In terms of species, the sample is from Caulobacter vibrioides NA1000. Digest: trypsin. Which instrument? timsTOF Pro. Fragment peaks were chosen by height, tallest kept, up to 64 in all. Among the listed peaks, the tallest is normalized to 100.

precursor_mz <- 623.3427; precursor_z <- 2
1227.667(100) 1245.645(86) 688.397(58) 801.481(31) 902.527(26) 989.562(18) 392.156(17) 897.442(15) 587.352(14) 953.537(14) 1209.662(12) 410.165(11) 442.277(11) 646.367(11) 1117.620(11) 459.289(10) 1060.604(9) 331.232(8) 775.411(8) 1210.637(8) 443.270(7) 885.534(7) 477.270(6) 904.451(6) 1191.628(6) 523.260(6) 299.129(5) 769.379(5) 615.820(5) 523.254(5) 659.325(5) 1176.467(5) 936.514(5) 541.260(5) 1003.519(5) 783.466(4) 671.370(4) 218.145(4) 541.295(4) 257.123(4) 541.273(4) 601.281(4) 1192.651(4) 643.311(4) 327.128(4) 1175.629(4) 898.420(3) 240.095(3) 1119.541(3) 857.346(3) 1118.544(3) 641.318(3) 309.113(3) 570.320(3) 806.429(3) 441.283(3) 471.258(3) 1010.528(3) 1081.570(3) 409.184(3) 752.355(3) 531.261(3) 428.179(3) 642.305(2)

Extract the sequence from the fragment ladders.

The neutral mass of the precursor (m/z 623.3427, 2+) is 1244.671 Da.

The y series goes from the C-terminus, and its starting value is water plus a proton (19.018):
y(n) 331.232: +312.214 = a mass that would fit R + R
y(n) 459.289: +128.057 = Q
y(n) 587.352: +128.063 = Q
y(n) 688.397: +101.045 = T
y(n) 801.481: +113.084 = L/I
y(n) 902.527: +101.046 = T
y(n) 989.562: +87.035 = S
y(n) 1060.604: +71.042 = A
y(n) 1117.620: +57.016 = G
Last y ion to MH+: 128.06 = Q

b ions in order from the N-terminus, measured from a proton (1.007):
b(n) 257.123: +256.116 = a mass that would fit Q + Q
b(n) 659.325: +402.202 = a stretch of undetermined residues

Result: QGASTLTQQ{312.214}, incomplete where a mass is shown. Leu and Ile weigh the same, so both are written L.

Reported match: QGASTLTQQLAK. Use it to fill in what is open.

Gap 312.214 -> LAK (312.216)
Whole peptide: calculated 1244.672 Da, measured 1244.671.

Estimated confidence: very strong, 99%
Fragment assignments: b3-17 = 240.095, b3 = 257.123, b4-17 = 327.128, y3 = 331.232, b5-17 = 428.179, y4-18 = 441.283, y4 = 459.289, internal LTQQ = 471.258, b6-17 = 541.260, y5-17 = 570.320, y5 = 587.352, b7-18 = 641.318, b7-17 = 642.305, b7 = 659.325, y6-17 = 671.370, y6 = 688.397, b8-18 = 769.379, y7-18 = 783.466, y7 = 801.481, b9-18 = 897.442, b9-17 = 898.420, y8 = 902.527, y9 = 989.562, b10-18 = 1010.528, y10 = 1060.604, b11-18 = 1081.570, y11 = 1117.620
Likely interfering peptide: KDVEEGFPAVR (2+, m/z 623.82): y4 = 442.277, b5 = 601.281, y6 = 646.367, y7 = 775.411, y8 = 904.451, y9 = 1003.519, y10 = 1118.544